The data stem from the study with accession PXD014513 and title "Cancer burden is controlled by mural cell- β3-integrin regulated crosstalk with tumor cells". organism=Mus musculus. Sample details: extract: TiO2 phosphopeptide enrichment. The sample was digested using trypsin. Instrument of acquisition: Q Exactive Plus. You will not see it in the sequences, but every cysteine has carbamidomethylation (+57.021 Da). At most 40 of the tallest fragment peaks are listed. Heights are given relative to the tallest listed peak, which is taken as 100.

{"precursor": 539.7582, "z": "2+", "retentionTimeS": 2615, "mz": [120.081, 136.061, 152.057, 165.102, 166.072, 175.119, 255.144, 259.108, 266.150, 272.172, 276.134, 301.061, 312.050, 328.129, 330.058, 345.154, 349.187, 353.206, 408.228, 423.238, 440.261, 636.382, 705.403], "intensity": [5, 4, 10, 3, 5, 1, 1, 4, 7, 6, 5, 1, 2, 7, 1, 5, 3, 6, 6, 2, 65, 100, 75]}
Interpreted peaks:
  175.119 y1
  272.172 y2
  440.261 y4
  636.382 y6
  276.134 b2
  255.144 y2-NH3
  423.238 y4-NH3
  705.403 y7-H3PO4
  353.206 y7-H3PO4++
  259.108 b2-NH3
  345.154 b3-H3PO4
  266.150 PAP internal
  120.081 immonium F
Proposed sequence: FQS(ph)PVPAPR, very strong
Mods: phosphorylation on S3
Formula: C46H72N13O15P
Mass error: +0.9 ppm
Backbone bonds with an ion: 5 of 8
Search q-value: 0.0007
From protein: Pleckstrin homology-like domain family B member 1 (Phldb1, Q6PDH0)
Species: Mus musculus